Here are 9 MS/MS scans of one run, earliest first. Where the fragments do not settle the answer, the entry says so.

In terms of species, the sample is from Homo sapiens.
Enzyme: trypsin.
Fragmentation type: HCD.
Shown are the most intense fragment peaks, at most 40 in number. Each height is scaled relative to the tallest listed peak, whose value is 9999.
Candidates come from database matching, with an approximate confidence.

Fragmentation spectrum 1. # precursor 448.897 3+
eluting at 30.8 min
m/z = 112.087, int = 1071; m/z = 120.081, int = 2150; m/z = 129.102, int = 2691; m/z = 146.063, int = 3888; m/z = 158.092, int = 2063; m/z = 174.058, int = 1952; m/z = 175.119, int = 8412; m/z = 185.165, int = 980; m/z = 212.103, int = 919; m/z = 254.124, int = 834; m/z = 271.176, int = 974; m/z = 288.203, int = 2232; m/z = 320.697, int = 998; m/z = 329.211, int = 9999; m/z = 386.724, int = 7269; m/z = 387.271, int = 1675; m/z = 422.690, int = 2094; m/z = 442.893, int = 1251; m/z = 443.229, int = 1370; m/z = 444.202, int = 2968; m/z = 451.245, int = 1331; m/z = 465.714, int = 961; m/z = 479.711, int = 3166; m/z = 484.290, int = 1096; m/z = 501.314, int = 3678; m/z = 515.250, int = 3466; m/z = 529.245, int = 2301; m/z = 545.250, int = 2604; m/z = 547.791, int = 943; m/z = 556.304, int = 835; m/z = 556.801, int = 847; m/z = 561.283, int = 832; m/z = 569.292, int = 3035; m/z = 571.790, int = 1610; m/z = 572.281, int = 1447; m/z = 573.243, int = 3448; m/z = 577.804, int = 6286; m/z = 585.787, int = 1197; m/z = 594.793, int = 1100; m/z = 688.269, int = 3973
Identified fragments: y1 +R at 175.119, y2 +L at 288.203, y3 +V at 387.271, y4 +N at 501.314, y5^2+ +R at 329.211, y6^2+ +D at 386.724, y7^2+ +E at 451.245, b1 +(+42.01)-M at 174.058, b3 +NR at 444.202, b4 +E at 573.243, b5 +D at 688.269, b6^2+ +R at 422.690, b7^2+ +N at 479.711, b8^2+ +V at 529.245, b9^2+ +L at 585.787, y1-NH3 at 158.092, y2-NH3 at 271.176, y4-NH3 at 484.290, y5-NH3^2+ at 320.697, y9-NH3^2+ at 577.804, a1 at 146.063, a4 at 545.250, p-H2O^3+ at 442.893, imm R-NH3 at 112.087, p-H2O^3+ M+1 at 443.229
Suggested sequence: (+42.01)-MNREDRNVLR - 99%
Modifications: acetylation on the N-terminus
Chemical formula: C53H93N21O18S
Theoretical neutral mass: 1343.6728 Da
Matched intensity: 77%
Cleavages seen: 8 of 9
Taxon: Homo sapiens
Neutral mass: 1343.669 Da

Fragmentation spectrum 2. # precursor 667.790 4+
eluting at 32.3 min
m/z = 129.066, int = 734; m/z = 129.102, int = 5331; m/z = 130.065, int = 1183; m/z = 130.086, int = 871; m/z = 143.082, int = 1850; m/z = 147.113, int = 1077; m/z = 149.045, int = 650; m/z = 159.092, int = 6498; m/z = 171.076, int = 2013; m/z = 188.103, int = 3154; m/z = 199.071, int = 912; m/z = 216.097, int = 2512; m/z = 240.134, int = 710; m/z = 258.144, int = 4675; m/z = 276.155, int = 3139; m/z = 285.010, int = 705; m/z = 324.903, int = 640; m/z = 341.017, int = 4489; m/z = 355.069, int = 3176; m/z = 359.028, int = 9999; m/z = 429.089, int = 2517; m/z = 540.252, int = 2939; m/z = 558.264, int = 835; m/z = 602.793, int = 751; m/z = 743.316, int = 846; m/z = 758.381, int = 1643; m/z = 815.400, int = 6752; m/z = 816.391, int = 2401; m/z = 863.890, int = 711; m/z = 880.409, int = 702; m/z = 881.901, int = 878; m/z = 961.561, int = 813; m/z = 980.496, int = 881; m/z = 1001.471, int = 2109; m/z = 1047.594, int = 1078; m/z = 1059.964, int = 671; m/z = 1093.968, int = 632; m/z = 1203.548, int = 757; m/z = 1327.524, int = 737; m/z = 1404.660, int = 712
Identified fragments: y1 +K at 147.113, y2 +E at 276.155, y7 at 758.381, y8 +G at 815.400, y9 +W at 1001.471, y10^2+ +N at 558.264, y16^2+ at 880.409, b2 +NT at 216.097, y1-H2O at 129.102, y1-NH3 at 130.086, y2-H2O at 258.144, b2-NH3 at 199.071, a2 at 188.103, imm W at 159.092
Suggested sequence: NTGGWN(+0.98)DYKNNNSSNWGGGRPDEK - 55%; alternatively NTGGWNDYKN(+0.98)NNSSNWGGGRPDEK - 10%; alternatively NTGGWNDYKNN(+0.98)NSSNWGGGRPDEK - 10%; alternatively NTGGWNDYKNNN(+0.98)SSNWGGGRPDEK - 10%
These differ only in where the modification sits.
Neutral mass: 2667.131 Da

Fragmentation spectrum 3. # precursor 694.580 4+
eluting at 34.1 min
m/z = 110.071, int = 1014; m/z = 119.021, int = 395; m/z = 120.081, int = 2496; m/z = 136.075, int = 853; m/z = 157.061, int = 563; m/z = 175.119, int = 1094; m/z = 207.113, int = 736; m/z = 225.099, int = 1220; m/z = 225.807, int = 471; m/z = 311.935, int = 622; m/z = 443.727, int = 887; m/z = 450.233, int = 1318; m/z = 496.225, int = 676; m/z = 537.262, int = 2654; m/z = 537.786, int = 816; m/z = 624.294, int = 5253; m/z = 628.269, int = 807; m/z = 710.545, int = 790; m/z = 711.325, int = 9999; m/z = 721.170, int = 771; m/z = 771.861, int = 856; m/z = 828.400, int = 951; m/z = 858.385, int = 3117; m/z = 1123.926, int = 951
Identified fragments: y1 +R at 175.119, y4 +SST at 450.233, y5 +S at 537.262, y6 +S at 624.294, y7 +S at 711.325, y8 +F at 858.385, b2 +HS at 225.099, b6 at 628.269, b14^2+ at 771.861, b15^2+ +L at 828.400, imm H at 110.071, imm F at 120.081, imm Y at 136.075
Suggested sequence: HSSQTSNLAHKTYSLSSSFSSSSSTR via the M+1 peak - 90%
Modifications: none
Chemical formula: C114H180N36O45
Theoretical neutral mass: 2773.2903 Da
Matched intensity: 80%
Cleavages seen: 10 of 25
Taxon: Homo sapiens
Neutral mass: 2774.291 Da (M+1 peak)

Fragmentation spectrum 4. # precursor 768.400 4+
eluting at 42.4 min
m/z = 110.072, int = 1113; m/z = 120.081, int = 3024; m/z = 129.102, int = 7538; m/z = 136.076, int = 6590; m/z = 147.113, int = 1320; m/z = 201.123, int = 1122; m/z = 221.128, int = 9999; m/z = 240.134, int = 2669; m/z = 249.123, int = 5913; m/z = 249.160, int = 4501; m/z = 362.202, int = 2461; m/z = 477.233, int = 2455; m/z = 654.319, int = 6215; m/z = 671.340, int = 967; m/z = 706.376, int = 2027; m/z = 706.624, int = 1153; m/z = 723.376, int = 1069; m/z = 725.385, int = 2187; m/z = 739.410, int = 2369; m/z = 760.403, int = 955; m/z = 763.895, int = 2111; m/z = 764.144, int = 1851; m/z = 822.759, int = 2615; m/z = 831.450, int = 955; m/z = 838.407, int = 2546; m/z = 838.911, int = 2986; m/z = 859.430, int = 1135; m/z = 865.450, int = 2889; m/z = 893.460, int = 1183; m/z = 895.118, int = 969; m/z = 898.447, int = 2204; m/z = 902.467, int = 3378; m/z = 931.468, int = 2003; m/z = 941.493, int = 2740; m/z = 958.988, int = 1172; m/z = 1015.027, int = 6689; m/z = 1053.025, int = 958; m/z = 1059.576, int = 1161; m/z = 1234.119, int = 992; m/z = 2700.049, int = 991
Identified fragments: y1 +K at 147.113, y3 +SQ at 362.202, y13^2+ at 838.407, y14^2+ +K at 902.467, y15^2+ +I at 958.988, b2 +TF at 249.123, b4 +VE at 477.233, y1-H2O at 129.102, y14-H2O^2+ at 893.460, b13-NH3^2+ at 831.450, b17-H2O^2+ at 1059.576, a2 at 221.128, p-NH3^4+ at 763.895, imm H at 110.072, imm F at 120.081, imm Y at 136.076, p-NH3^4+ M+1 at 764.144, y13^2+ M+1 at 838.911
Suggested sequence: TFVEKYEKQIKHFGMLRRWDDSQK via the M+1 peak - 90%
Modifications: none
Chemical formula: C139H213N39O38S
Theoretical neutral mass: 3068.5654 Da
Matched intensity: 54%
Cleavages seen: 7 of 23
Taxon: Homo sapiens
Neutral mass: 3069.571 Da (M+1 peak)

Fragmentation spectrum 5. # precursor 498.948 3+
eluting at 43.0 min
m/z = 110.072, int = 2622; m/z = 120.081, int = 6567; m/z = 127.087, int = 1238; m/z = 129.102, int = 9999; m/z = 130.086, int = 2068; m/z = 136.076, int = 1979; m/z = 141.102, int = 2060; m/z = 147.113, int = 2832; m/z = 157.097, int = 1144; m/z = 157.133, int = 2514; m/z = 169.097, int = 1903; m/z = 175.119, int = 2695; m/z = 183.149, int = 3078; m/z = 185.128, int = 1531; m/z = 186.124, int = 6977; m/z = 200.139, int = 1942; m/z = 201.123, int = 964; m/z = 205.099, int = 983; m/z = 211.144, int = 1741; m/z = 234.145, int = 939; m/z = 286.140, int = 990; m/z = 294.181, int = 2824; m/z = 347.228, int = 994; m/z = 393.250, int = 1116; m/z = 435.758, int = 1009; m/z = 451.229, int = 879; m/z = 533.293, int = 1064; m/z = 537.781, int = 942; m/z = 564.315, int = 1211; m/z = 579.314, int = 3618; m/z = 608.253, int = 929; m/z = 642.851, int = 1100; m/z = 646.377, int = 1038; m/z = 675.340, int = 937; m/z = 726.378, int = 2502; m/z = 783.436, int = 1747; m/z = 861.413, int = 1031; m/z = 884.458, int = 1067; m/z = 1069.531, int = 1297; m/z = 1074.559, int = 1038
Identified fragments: y1 +K at 147.113, y2 +F at 294.181, y3 +V at 393.250, y5 +GE at 579.314, y6 +F at 726.378, y8 +GT at 884.458, y10 +GQ at 1069.531, b2 +LA at 185.128, y1-H2O at 129.102, y1-NH3 at 130.086, a2 at 157.133, internal GEV at 286.140, imm F at 120.081
Suggested sequence: LAKIGQGTFGEVFK - 99%
Modifications: none
Chemical formula: C70H111N17O19
Theoretical neutral mass: 1493.8242 Da
Matched intensity: 47%
Cleavages seen: 8 of 13
Taxon: Homo sapiens
Neutral mass: 1493.822 Da

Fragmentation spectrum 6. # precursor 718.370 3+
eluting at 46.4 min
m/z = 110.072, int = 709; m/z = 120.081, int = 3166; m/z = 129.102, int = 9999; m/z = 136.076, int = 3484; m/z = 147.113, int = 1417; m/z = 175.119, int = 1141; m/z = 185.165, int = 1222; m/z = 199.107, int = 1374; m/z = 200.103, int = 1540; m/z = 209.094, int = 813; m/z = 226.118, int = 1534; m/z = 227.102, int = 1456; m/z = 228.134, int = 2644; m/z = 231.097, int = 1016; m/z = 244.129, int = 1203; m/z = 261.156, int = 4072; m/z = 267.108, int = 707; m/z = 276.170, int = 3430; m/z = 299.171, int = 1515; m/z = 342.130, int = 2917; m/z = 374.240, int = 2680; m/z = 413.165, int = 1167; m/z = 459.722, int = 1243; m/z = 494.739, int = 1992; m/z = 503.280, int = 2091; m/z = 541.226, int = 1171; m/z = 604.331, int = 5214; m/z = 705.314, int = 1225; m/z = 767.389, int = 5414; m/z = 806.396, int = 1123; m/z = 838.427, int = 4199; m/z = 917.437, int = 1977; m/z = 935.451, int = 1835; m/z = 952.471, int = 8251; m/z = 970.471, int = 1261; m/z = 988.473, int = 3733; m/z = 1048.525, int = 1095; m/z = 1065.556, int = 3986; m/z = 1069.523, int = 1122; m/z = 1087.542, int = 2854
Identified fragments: y1 +K at 147.113, y2 +N at 261.156, y3 +I at 374.240, y4 +E at 503.280, y5 +T at 604.331, y6 +Y at 767.389, y7 +A at 838.427, y8 +N at 952.471, y9 +I at 1065.556, b2 +FK at 276.170, b8 at 917.437, b9 +A at 988.473, b9^2+ at 494.739, b10 +V at 1087.542, y1-H2O at 129.102, y2-NH3 at 244.129, y8-NH3 at 935.451, y9-NH3 at 1048.525, b10-H2O at 1069.523, internal TP at 199.107, internal AQ at 200.103, internal PE-H2O at 209.094, internal PE at 227.102, internal IN at 228.134, internal TE at 231.097, internal QAV at 299.171, internal PED at 342.130, internal PEDA at 413.165, internal PEDAQ at 541.226, imm F at 120.081, imm Y at 136.076
Suggested sequence: FKTPEDAQAVINAYTEINK via the M+1 peak - 90%
Modifications: none
Chemical formula: C96H150N24O32
Theoretical neutral mass: 2151.0848 Da
Matched intensity: 90%
Cleavages seen: 12 of 18
Taxon: Homo sapiens
Neutral mass: 2152.088 Da (M+1 peak)

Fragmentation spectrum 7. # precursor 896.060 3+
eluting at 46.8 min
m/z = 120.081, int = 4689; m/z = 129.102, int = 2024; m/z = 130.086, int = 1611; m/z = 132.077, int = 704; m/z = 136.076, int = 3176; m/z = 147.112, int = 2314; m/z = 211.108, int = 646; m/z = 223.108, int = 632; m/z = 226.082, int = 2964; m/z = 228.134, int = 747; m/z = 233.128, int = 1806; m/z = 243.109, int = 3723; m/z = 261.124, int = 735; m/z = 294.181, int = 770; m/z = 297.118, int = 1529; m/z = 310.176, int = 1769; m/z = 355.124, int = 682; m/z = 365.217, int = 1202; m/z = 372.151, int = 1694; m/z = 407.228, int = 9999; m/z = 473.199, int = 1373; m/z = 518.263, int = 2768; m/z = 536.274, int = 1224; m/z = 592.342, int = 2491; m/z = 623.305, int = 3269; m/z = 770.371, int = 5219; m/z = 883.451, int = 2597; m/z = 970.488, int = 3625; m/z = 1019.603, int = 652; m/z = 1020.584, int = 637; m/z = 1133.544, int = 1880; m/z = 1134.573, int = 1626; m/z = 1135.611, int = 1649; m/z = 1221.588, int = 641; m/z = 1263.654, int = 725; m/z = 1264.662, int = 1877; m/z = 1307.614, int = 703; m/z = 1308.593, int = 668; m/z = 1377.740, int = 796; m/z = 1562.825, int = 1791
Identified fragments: y1 +K at 147.112, y2 +Y at 310.176, y3 +P at 407.228, y4 +E at 536.274, y5 +S at 623.305, y6 +F at 770.371, y7 +L at 883.451, y8 +S at 970.488, y9 +Y at 1133.544, y11 +SS at 1307.614, b2 +NQ at 243.109, b3 +E at 372.151, b4 +T at 473.199, y1-H2O at 129.102, y1-NH3 at 130.086, y4-H2O at 518.263, b2-NH3 at 226.082, b3-NH3 at 355.124, internal PY-CO at 233.128, internal PY at 261.124, imm F at 120.081, imm Y at 136.076
Suggested sequence: NQETQQDDGTFNSSYSLFSEPYK via the M+1 peak - 90%
Modifications: none
Chemical formula: C116H165N29O45
Theoretical neutral mass: 2684.1514 Da
Matched intensity: 75%
Cleavages seen: 13 of 22
Taxon: Homo sapiens
Neutral mass: 2685.158 Da (M+1 peak)

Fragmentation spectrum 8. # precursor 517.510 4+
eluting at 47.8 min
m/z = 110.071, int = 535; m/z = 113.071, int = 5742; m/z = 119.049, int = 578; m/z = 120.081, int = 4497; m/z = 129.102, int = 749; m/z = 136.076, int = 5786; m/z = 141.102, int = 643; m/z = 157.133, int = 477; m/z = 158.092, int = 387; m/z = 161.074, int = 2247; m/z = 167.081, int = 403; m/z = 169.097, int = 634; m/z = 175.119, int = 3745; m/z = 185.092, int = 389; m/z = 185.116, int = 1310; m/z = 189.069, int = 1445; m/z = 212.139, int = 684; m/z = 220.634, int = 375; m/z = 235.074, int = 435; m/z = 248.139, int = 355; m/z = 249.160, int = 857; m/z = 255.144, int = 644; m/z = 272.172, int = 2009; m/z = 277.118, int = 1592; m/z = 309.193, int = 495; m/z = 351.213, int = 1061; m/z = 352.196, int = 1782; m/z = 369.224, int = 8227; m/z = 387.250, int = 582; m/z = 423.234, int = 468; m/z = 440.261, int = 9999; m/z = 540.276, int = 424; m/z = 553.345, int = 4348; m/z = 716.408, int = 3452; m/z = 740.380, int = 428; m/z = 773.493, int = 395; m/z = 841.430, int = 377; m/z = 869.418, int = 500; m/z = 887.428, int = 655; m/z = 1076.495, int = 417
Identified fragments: y1 +R at 175.119, y2 +P at 272.172, y3 +P at 369.224, y3^2+ at 185.116, y4 +A at 440.261, y4^2+ at 220.634, y5 +L at 553.345, y6 +Y at 716.408, y7^2+ +E at 423.234, b2 +GM at 189.069, b7 at 740.380, b8 +T at 841.430, y1-NH3 at 158.092, y2-NH3 at 255.144, y3-H2O at 351.213, y3-NH3 at 352.196, a2 at 161.074, internal AP-CO at 141.102, internal AP at 169.097, internal SM(+15.99) at 235.074, internal FE at 277.118, imm H at 110.071, imm F at 120.081, imm Y at 136.076
Suggested sequence: GMLSTHLTSM(+15.99)FEYLAPPR - 90%
Modifications: oxidation on M10
Chemical formula: C92H143N23O27S2
Theoretical neutral mass: 2065.9965 Da
Matched intensity: 80%
Cleavages seen: 10 of 17
Taxon: Homo sapiens
Neutral mass: 2066.011 Da

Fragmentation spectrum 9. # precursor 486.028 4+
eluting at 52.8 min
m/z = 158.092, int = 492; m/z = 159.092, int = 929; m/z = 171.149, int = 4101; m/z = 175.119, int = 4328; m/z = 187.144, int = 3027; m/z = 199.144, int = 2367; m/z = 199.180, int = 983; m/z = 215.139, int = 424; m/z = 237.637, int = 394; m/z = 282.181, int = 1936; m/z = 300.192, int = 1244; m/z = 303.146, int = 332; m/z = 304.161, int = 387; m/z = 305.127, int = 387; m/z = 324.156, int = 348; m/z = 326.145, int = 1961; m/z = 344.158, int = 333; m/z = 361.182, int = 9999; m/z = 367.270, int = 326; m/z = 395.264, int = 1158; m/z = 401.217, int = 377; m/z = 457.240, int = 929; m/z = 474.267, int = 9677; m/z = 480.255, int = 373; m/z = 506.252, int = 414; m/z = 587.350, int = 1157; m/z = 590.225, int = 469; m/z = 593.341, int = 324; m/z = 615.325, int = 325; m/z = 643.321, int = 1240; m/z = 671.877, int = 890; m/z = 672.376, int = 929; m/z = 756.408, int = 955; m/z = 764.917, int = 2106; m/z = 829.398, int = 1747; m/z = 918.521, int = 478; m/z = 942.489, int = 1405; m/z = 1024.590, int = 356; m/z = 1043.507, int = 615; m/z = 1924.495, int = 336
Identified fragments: y1 +R at 175.119, y2 +E at 304.161, y3 +G at 361.182, y4 +L at 474.267, y4^2+ at 237.637, y5 +L at 587.350, y11^2+ at 671.877, y12^2+ +W at 764.917, b2 +VV at 199.144, b3 +T at 300.192, b7 at 918.521, y1-NH3 at 158.092, y3-NH3 at 344.158, y4-NH3 at 457.240, y12-NH3^2+ at 756.408, b3-H2O at 282.181, b4-H2O at 395.264, a2 at 171.149, internal TL-CO at 187.144, internal TL at 215.139, internal PPE at 324.156, internal TLW at 401.217, internal RPPE at 480.255, internal WYR at 506.252, imm W at 159.092, y11^2+ M+1 at 672.376
Suggested sequence: VVTLWYRPPELLLGER - 99%
Modifications: none
Chemical formula: C92H145N23O23
Theoretical neutral mass: 1940.0884 Da
Matched intensity: 82%
Cleavages seen: 10 of 15
Taxon: Homo sapiens
Neutral mass: 1940.083 Da